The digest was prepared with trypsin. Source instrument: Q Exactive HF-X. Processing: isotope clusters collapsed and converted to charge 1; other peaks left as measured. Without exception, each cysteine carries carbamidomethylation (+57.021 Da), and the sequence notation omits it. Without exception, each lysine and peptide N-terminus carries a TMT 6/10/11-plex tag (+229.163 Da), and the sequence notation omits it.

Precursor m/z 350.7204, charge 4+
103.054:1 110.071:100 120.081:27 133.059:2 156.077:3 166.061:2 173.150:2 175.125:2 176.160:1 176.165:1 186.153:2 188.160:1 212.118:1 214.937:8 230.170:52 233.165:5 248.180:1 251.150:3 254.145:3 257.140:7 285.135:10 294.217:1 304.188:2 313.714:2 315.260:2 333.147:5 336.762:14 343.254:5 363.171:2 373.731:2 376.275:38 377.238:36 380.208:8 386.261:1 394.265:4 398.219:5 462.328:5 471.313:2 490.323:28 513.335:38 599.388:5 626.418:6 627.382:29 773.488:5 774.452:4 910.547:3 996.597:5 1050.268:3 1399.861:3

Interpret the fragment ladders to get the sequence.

The 4+ precursor at m/z 350.7204 corresponds to a neutral mass of 1398.852 Da.

From the C-terminus, the y series, with water plus one proton (19.018) as its origin:
y1 376.275: +357.257 = K(+229.16)
y2 513.335: +137.060 = H
y3 626.418: +113.083 = L/I
y4 773.488: +147.070 = F
y5 910.547: +137.059 = H
What remains between the final y ion and the whole peptide (MH+)? 489.31 = tentatively F + L/I, after taking off the terminal +229.16, order unknown

Here is the b series, read from the N-terminus and starting from a proton (1.007):
b1 377.238: +376.231 = F with the terminal +229.16
b2 490.323: +113.085 = L/I
b3 627.382: +137.059 = H
b4 774.452: +147.070 = F
Interval from the last b ion to the full peptide (MH+ less H2O): 607.40 = unidentified residues

Answer: the peptide is FIHFLHK, with calculated mass 1398.854 Da. Note that the steps do not separate L from I.

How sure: confident, 99%
Peak labels:
110.071  H immonium
120.081  F immonium
230.170  cleaved tag
251.150  int. IH
257.140  int. HF-CO
285.135  int. HF
304.188  y5+++
313.714  y3++
376.275  y1+
377.238  b1+
398.219  int. IHF
462.328  a2+
490.323  b2+
513.335  y2+
599.388  a3+
626.418  y3+
627.382  b3+
773.488  y4+
774.452  b4+
910.547  y5+
1399.861  prec+